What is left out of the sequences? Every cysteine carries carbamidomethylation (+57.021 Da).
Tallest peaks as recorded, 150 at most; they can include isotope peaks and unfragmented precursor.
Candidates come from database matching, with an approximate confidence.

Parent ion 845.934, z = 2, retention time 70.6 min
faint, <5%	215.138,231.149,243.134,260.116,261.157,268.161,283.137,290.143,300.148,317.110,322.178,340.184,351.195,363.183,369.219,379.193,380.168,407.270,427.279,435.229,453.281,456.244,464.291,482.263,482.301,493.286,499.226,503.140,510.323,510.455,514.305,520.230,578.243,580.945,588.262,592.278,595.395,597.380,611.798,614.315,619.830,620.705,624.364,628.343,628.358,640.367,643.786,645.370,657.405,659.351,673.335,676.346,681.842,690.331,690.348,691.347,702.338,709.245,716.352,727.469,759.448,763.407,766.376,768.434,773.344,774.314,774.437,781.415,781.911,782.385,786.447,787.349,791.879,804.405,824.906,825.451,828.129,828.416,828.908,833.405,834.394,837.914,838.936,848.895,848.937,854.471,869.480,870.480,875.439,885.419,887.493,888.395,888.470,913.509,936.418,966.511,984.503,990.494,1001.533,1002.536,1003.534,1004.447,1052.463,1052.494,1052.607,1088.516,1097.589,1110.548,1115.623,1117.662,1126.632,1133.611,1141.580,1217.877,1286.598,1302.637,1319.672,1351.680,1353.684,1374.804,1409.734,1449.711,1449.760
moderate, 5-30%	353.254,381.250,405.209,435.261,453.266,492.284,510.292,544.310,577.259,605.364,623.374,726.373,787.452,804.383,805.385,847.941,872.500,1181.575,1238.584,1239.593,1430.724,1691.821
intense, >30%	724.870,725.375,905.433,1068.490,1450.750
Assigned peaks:
- y2 +NK, 261.157
- y4 +SG, 405.209
- y5 +D, 520.230
- y6 +G, 577.259
- y7 +I, 690.348
- y8 +N, 804.383
- y9 +T, 905.433
- y10 +Y, 1068.490
- y11 +I, 1181.575
- y12 +G, 1238.584
- y13 +L, 1351.680
- y13^2, 676.346
- y14^2 +P, 724.870
- y15^2 +L, 781.415
- b2 +EL, 243.134
- b3 +P, 340.184
- b4 +L, 453.266
- b5 +G, 510.292
- b6 +I, 623.374
- b7 +Y, 786.447
- b8 +T, 887.493
- b9 +N, 1001.533
- b14, 1430.724
- y8-17, 787.349
- y9-17, 888.395
- y14-17^2, 716.352
- b3-18, 322.178
- b4-18, 435.261
- b5-18, 492.284
- b6-18, 605.364
- b7-18, 768.434
- b8-18, 869.480
- b9-17, 984.503
- b10-17, 1097.589
- a2, 215.138
- int. GDSG, 317.110
- int. LPLG, 381.250
- int. PLGIY, 544.310
- b5-18 13C, 493.286
- y7 13C, 691.347
- y14^2 13C, 725.375
- y15^2 13C, 781.911
- b8-18 13C, 870.480
- b9 13C, 1002.536
What it could be:
* ELPLGIYTNIGDSGNK (prob. 99%)
Monoisotopic mass: 1689.8574 Da | Explained intensity: 61% | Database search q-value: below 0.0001 | From protein: ATP-binding cassette, subfamily B, MsbA (SAMN05444388_10396, A0A1M5KJ47) | Position in protein: 491-506 | Species: Flavobacterium johnsoniae

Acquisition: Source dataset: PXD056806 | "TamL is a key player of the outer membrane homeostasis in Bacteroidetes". The sample is from Flavobacterium johnsoniae. Sample conditions: medium: CYE medium. For digestion, trypsin was used. Measurements were performed with timsTOF Pro as the instrument.